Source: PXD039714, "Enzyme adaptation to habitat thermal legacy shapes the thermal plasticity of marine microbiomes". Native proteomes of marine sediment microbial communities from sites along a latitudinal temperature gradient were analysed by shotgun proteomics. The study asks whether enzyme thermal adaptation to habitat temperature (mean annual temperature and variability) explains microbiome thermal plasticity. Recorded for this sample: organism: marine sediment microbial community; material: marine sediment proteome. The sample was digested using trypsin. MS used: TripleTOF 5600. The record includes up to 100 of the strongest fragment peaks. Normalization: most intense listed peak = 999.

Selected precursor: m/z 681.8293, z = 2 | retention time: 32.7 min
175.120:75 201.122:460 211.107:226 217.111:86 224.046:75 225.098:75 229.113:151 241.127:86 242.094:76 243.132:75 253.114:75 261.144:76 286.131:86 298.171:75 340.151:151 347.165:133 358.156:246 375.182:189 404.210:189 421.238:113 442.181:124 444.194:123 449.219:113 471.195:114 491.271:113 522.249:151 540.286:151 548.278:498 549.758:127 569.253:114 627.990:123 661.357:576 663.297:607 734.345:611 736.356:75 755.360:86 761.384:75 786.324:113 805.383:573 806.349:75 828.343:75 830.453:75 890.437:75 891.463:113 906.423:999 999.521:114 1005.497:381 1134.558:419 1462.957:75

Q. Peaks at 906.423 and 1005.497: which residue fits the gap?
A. Observed difference: 99.074. Matching residue: valine (V). Residue mass: 99.068.

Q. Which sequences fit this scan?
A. EVEVTAADGSTQR
Posterior probability: 99%
Also possible: nothing close

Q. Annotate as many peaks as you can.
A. 175.120 -> y1; 201.122 -> a2; 211.107 -> b2-18; 340.151 -> b3-18; 358.156 -> b3; 548.278 -> y5; 663.297 -> y6; 734.345 -> y7; 805.383 -> y8; 906.423 -> y9; 1005.497 -> y10; 1134.558 -> y11

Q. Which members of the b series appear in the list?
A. b3.

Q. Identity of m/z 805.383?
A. The signal at m/z 805.383 is annotated y8: the last 8 residues (AADGSTQR), charge 1+.

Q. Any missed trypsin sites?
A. It has none.

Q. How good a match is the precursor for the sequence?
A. The calculated m/z equals 681.8284; accordingly, the error equals +1.3 ppm.